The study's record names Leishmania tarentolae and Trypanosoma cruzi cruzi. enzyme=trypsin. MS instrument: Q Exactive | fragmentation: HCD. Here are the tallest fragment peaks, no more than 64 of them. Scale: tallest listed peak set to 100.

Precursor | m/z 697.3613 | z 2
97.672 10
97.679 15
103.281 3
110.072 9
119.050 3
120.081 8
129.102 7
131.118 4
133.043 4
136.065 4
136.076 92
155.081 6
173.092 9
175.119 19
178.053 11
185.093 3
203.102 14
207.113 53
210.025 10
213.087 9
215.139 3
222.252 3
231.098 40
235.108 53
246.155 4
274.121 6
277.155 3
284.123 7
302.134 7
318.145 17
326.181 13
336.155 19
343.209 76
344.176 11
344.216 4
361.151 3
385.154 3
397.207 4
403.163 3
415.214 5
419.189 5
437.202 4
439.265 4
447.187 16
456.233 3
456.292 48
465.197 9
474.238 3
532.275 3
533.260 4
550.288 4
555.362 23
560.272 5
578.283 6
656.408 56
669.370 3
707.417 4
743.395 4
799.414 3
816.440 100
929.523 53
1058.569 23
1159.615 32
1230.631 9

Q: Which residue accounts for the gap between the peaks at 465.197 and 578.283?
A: The distance between the peaks is 113.086, which fits the residue mass of leucine or isoleucine (L/I), 113.084.

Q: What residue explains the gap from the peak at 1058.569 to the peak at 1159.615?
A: They sit 101.046 apart, and that matches threonine (T) (residue mass 101.048).

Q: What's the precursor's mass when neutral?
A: 1392.708 Da = 2 × (m/z − 1.00728).

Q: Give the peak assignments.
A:
* 175.119 = y1
* 246.155 = y2
* 343.209 = y3
* 456.292 = y4
* 555.362 = y5
* 656.408 = y6
* 816.440 = y7
* 929.523 = y8
* 1058.569 = y9
* 1159.615 = y10
* 235.108 = b2
* 336.155 = b3
* 465.197 = b4
* 578.283 = b5
* 326.181 = y3-NH3
* 439.265 = y4-NH3
* 799.414 = y7-NH3
* 318.145 = b3-H2O
* 447.187 = b4-H2O
* 560.272 = b5-H2O
* 207.113 = a2
* 437.202 = a4
* 550.288 = a5
* 155.081 = internal AT-H2O
* 173.092 = internal AT
* 203.102 = internal TE-CO
* 213.087 = internal TE-H2O
* 231.098 = internal TE
* 274.121 = internal LC[Carbamidomethyl]
* 284.123 = internal ATE-H2O
* 302.134 = internal ATE
* 361.151 = internal C[Carbamidomethyl]TV
* 385.154 = internal ELC[Carbamidomethyl]-H2O
* 403.163 = internal ELC[Carbamidomethyl]
* 474.238 = internal LC[Carbamidomethyl]TV
* 133.043 = Imm-C(cam)
* 136.076 = Imm-Y

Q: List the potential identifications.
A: YATELC[Carbamidomethyl]TVLPAR
Est. probability: 99%

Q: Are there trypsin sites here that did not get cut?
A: Zero missed sites.

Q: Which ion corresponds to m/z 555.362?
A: That peak, m/z 555.362, is y5: the last 5 residues (VLPAR), charge 1+.

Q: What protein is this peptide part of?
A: Uncharacterized protein (LtaPh_2209500, A0A640KGX4, Leishmania tarentolae), residues 1011 to 1022.